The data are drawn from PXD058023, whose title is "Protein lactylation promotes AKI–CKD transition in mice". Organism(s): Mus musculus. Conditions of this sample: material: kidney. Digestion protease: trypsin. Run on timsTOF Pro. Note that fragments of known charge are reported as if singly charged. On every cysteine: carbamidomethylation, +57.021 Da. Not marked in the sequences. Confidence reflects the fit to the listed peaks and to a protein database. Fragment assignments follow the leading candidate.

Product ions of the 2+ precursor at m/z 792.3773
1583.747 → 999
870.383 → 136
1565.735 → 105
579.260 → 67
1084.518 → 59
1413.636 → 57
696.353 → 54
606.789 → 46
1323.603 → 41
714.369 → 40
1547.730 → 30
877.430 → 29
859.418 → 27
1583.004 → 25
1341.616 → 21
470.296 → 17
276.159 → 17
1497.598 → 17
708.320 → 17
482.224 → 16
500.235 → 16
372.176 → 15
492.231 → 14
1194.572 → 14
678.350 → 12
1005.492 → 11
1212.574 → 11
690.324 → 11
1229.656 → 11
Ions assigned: 1583.75 = prec, 870.38 = y7, 579.26 = y5, 1084.52 = y8, 696.35 = b5-H2O, 606.79 = y9^2, 1323.60 = y10-H2O, 714.37 = b5, 877.43 = b6, 859.42 = b6-H2O, 1341.62 = y10, 276.16 = y2, 482.22 = b4-H2O, 500.24 = b4, 372.18 = b3, 492.23 = y4, 1194.57 = y9-H2O, 1005.49 = b7, 1212.57 = y9
Match: ELEQK[hydroxyisobutyryl]YQSSEEK
Estimated confidence: 0.90
Lower-ranked matches: none
PTMs: hydroxyisobutyrylation on K5 | Share of listed intensity explained: 84% | Cleavages seen: 8 of 11 | Order not shown by the fragments: E1-L2, S9-E10, E11-K12